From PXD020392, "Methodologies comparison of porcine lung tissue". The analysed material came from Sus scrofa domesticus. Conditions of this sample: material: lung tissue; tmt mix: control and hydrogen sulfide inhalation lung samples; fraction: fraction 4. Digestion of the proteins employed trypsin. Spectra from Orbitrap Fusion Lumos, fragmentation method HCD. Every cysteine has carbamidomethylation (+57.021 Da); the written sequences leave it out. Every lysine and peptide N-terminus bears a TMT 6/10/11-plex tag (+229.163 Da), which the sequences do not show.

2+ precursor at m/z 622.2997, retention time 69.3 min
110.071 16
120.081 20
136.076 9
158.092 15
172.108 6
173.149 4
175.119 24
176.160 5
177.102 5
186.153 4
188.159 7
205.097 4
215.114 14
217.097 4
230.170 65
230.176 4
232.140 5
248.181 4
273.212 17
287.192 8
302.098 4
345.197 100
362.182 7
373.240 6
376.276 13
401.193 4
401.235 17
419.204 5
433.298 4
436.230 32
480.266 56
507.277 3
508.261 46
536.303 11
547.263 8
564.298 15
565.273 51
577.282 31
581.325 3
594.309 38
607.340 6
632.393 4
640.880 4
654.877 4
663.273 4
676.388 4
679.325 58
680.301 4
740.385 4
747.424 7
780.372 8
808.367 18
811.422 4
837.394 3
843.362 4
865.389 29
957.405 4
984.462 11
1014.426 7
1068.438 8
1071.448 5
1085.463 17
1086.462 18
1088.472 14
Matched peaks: 175.119 (y1 +R), 232.140 (y2 +G), 436.230 (y4 +GF), 565.273 (y5 +E), 680.301 (y6 +D), 843.362 (y7 +Y), 957.405 (y8 +N), 287.192 (b1 +G), 401.235 (b2 +N), 564.298 (b3 +Y), 679.325 (b4 +D), 808.367 (b5 +E), 865.389 (b6 +G), 158.092 (y1-NH3), 215.114 (y2-NH3), 362.182 (y3-NH3), 419.204 (y4-NH3), 663.273 (y6-NH3), 373.240 (a2), 536.303 (a3), 780.372 (a5), 837.394 (a6), 302.098 (internal DEG), 120.081 (Imm-F), 136.076 (Imm-Y), 230.170 (intact tag)
Candidate: GNYDEGFGR
Assignment confidence: firm, 99%
PTMs: only the fixed ones
Formula: C51[13C]4H79N14[15N]O18
Monoisotopic mass: 1242.5832 Da
Mass error: +1.3 ppm
Share of listed intensity explained: 47%